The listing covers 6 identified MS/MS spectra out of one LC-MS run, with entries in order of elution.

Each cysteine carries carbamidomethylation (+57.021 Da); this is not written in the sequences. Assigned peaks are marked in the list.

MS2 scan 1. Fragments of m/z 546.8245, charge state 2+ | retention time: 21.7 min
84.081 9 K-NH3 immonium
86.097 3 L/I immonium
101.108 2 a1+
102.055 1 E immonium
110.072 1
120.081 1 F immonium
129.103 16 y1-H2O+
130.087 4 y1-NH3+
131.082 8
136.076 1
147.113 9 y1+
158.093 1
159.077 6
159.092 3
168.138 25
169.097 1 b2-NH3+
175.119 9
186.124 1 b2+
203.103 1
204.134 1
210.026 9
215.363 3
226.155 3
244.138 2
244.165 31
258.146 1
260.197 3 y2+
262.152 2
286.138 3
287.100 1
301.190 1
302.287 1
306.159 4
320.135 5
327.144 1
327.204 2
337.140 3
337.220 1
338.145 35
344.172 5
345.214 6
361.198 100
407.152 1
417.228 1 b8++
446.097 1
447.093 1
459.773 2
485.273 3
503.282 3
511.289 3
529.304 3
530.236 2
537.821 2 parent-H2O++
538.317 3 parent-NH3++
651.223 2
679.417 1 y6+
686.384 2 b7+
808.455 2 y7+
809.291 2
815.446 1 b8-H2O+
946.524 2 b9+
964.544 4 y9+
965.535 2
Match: KGVESGKFIK - 0.90

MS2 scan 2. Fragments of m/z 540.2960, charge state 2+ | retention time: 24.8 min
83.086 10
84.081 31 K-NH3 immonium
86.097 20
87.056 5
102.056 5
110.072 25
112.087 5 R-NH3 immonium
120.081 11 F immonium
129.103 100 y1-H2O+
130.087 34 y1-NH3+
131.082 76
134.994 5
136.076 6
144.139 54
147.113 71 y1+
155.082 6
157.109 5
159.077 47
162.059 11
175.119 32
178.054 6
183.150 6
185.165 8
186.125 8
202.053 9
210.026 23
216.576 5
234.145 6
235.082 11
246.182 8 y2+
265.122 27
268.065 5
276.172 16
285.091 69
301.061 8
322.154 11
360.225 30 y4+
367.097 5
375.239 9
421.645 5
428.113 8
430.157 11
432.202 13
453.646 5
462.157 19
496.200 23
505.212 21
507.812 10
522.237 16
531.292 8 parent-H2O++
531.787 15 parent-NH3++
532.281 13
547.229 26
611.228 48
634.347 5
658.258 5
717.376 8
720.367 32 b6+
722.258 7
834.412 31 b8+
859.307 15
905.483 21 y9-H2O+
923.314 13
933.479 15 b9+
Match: RVFTTDGGVK - 0.90
Protein: peptidylprolyl isomerase (Esi_0002_0313, D7FQE6)

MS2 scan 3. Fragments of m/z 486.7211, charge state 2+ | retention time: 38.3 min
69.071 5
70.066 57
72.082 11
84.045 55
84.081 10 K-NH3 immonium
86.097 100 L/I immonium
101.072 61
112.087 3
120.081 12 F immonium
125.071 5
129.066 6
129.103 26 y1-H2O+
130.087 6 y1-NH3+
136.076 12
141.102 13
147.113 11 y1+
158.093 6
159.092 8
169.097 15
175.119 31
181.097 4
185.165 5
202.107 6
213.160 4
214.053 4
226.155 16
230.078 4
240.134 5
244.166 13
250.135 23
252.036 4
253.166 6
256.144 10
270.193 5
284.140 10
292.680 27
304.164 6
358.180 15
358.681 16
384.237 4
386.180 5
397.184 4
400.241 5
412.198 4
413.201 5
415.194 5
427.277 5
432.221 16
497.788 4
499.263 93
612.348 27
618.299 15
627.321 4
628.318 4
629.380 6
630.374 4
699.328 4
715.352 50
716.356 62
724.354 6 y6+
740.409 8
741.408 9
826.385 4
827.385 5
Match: TM(ox)DDSFLK - 0.90
Protein: ZNF598/HEL2 PAH domain-containing protein (Esi_0638_0005, D7G5E7)
Likely co-fragmented peptide: IRNDIQPWQER, 3+, precursor 485.59. Ions: y1+ 175.119, b2+ 270.193, y2+ 304.164, b3+ 384.237, y3+ 432.221, b4+ 499.263, b5+ 612.348, y4+ 618.299, y5+ 715.352, b6+ 740.409

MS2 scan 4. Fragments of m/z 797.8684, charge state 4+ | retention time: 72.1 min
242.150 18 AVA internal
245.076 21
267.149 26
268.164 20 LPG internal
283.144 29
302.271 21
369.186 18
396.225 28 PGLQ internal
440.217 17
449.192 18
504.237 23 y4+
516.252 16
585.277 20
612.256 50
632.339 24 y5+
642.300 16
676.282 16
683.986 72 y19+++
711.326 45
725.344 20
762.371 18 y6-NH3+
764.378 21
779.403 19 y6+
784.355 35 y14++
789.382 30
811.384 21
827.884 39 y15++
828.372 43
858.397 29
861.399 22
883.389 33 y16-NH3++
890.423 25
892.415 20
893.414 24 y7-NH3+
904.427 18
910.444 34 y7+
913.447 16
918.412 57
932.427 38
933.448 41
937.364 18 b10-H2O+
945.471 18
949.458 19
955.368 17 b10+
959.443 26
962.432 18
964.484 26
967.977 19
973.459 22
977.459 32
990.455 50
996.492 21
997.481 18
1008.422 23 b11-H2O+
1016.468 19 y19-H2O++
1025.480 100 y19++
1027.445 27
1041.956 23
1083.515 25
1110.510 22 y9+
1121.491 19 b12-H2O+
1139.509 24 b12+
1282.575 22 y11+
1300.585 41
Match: GGSTGYDM(ox)AVALPGLQSGVEGDAEMFKENNK - 0.90
Protein: Manganese stabilising protein (PsbO, D8LG03)

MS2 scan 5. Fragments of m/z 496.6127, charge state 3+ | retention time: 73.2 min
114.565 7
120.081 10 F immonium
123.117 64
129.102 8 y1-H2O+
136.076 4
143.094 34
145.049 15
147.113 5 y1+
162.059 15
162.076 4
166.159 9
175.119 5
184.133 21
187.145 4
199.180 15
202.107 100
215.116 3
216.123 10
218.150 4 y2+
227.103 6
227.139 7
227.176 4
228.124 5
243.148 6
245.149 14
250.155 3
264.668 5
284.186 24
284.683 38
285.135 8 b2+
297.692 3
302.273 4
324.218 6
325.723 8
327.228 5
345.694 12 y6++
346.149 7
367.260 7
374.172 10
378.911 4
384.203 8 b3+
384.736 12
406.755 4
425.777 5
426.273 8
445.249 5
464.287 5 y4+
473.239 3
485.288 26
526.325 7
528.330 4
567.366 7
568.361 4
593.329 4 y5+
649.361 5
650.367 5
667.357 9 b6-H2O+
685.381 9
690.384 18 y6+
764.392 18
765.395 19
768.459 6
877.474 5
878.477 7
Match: FHVTISIPEFVAK - 0.90
Protein: Lysine--tRNA ligase (Esi_0392_0007, D8LM77)

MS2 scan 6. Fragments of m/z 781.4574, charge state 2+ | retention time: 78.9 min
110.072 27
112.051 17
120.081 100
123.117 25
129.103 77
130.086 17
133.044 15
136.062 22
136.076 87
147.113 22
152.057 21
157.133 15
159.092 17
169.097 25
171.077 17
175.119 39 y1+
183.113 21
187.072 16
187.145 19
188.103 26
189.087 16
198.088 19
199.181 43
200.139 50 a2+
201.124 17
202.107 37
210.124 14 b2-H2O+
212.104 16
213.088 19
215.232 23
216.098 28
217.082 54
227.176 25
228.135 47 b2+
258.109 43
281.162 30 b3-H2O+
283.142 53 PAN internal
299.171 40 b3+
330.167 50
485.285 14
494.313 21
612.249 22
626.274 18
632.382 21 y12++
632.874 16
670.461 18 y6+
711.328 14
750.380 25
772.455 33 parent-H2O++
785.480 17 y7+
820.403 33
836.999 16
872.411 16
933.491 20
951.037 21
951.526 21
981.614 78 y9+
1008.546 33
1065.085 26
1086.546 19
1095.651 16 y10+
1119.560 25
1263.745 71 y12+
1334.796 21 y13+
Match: QVAPANPVDLVLVAR - 0.99
Protein: Sepiapterin reductase (Esi_0207_0033, D7FQR4)

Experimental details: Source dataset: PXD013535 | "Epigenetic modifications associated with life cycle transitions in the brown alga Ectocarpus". The sample analysed here came from Ectocarpus siliculosus. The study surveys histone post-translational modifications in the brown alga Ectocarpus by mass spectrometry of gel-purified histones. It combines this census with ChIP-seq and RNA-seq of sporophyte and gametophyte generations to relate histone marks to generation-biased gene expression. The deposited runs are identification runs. The sample: strain: Ec32; material: histones from isolated nuclei; extract: acid-extracted histones, SDS-PAGE gel band, protease digest. For digestion, trypsin was used. Spectra were recorded on Q Exactive HF-X using HCD fragmentation.